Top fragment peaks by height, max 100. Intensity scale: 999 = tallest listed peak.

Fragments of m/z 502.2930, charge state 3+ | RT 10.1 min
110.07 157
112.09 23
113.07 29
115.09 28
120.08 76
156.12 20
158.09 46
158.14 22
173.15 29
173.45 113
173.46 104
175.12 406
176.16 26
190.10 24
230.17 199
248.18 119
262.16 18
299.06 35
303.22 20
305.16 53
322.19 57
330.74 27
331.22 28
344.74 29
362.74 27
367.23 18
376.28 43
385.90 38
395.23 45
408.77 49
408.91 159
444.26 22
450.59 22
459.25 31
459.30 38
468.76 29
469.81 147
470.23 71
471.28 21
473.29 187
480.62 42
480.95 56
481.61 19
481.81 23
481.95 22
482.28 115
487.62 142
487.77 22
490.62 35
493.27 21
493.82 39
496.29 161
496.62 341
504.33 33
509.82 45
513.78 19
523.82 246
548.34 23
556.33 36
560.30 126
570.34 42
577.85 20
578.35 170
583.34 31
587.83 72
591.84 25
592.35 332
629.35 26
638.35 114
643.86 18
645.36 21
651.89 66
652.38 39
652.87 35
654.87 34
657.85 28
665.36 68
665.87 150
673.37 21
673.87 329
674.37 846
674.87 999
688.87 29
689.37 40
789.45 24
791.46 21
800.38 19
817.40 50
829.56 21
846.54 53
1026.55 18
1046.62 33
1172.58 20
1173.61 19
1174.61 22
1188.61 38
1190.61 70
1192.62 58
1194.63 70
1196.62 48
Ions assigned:
* 175.12 = y_1 +R
* 322.19 = y_2 +F
* 459.25 = y_3 +H
* 560.30 = y_4 +T
* 817.40 = y_6 +QE
* 587.83 = y_7²⁺ +K(tmt)
* 331.22 = b_1 +(tmt)-T
* 344.74 = b_2²⁺ +K(tmt)
* 408.77 = b_3²⁺ +Q
* 473.29 = b_4²⁺ +E
* 1046.62 = b_5 +T
* 523.82 = b_5²⁺
* 592.35 = b_6²⁺ +H
* 158.09 = y_1-NH3
* 305.16 = y_2-NH3
* 583.34 = b_6-H2O²⁺
* 303.22 = a_1
* 496.29 = p-H2O³⁺
* 496.62 = p-NH3³⁺
* 110.07 = imm(H)
* 112.09 = imm(R-NH3)
* 120.08 = imm(F)
* 230.17 = cleaved tag
Sequences that fit: {"(tmt)-TK(tmt)QETHFR": 0.99}
Mods: a TMT 6/10/11-plex tag on the N-terminus and a TMT 6/10/11-plex tag on K2 | Elemental formula: C61[13C]8H111N17[15N]2O18 | Theoretical neutral mass: 1503.8564 Da | Cleavages seen: 7 of 7 | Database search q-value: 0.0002 | Protein match: Leucine-rich repeat transmembrane protein CCDC168 (CCDC168, Q8NDH2) | Position in protein: 2041-2048 | Measured neutral mass: 1503.857 Da | Residues the ladder does not order: none

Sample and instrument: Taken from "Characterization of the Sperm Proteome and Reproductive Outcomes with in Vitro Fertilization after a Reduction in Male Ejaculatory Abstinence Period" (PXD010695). This one is from Homo sapiens. Conditions of this sample: material: sperm from semen; clinical group: normal. Proteins were subjected to digestion with trypsin. These are HCD spectra acquired on Orbitrap Fusion.